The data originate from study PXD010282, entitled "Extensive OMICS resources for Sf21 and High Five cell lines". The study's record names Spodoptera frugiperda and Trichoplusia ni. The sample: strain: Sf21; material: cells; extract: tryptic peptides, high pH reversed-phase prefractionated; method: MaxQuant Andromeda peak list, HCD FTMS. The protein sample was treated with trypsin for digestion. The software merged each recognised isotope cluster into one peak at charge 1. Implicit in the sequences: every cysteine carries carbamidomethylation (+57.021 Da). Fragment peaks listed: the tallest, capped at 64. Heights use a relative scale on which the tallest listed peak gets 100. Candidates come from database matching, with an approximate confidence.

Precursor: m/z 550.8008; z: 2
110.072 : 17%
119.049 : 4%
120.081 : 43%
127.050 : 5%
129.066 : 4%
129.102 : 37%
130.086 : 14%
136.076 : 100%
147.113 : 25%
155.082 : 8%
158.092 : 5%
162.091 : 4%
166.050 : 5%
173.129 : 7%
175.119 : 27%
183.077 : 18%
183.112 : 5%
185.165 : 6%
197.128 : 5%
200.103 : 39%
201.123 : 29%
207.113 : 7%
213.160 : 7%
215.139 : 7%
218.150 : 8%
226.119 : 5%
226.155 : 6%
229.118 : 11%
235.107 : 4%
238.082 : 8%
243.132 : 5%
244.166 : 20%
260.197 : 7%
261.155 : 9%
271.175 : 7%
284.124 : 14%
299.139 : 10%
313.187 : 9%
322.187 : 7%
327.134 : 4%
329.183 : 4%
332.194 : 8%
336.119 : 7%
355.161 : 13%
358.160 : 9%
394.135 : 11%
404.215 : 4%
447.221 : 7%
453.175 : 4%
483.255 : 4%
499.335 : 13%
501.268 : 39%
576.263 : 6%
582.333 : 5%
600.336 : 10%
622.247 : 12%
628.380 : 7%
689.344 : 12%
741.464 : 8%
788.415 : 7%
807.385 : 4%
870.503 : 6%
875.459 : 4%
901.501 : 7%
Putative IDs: {"AQLVLEDANK": "99%"}
Modified residues: none
Calculated monoisotopic mass: 1099.5873 Da
Share of listed intensity explained: 27%
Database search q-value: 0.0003
Observed mass: 1099.587 Da
Order not fixed by the main ion series: A1-Q2
Annotated peaks:
200.10  b2
129.10  y1-H2O
147.11  y1
183.08  b2-NH3
130.09  y1-NH3
689.34  y6
261.16  y2
358.16  internal LED
313.19  b3
332.19  y3
788.42  y7
447.22  y4
901.50  y8
576.26  y5